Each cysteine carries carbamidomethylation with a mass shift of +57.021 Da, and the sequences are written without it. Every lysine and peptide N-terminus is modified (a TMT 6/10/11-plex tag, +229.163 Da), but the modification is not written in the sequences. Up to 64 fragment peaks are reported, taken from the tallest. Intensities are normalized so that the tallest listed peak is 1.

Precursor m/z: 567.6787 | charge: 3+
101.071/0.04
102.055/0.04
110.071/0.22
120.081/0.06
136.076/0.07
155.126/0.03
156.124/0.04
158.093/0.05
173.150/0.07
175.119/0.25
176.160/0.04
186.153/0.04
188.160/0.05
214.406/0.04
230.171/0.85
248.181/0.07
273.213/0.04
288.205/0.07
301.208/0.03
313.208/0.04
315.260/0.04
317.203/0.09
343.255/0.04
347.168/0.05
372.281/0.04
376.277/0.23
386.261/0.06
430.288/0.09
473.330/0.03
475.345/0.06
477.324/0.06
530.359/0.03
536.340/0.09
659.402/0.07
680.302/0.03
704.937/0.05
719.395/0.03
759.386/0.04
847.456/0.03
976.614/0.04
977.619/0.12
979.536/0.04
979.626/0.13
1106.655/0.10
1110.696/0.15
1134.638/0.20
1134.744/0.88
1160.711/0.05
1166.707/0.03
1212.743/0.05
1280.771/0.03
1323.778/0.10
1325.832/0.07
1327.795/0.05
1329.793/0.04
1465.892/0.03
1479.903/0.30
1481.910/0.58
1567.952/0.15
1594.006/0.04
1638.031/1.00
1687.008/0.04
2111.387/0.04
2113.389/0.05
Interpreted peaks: 376.277 = y1 +K | 477.324 = y2 +T | 1110.696 = y5 +KFE | 1160.711 = b6-CH4SO | 102.055 = imm. E | 120.081 = imm. F | 230.171 = cleaved tag
First choice: M(ox)LTKFETK
How sure: 90%
Modified residues: oxidation on M1
Elemental formula: C69[13C]12H136N13[15N]3O20S
Precursor mass error: -0.5 ppm
Intensity explained: 19%
Backbone bonds with an ion: 3 of 7
Protein match: Coatomer subunit alpha (COPA, P53621)
Residues: 1-8
Protein's organism: Homo sapiens
Stretches of unproven order: M1-T3, K4-E6

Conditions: Sample: Homo sapiens. Conditions of this sample: strain: iPSC line with NKX2-1 GFP and SFTPC tdTomato reporters; material: iPSC-derived alveolar epithelial type 2 cells; genotype: doxycycline-inducible KRAS G12D in AAVS1; extract: whole proteome; tmt mix: doxycycline vs vehicle. Cleavage enzyme: trypsin. Instrument for these spectra: Q Exactive HF-X. Charge deconvolution was applied to those fragments whose charge was readable.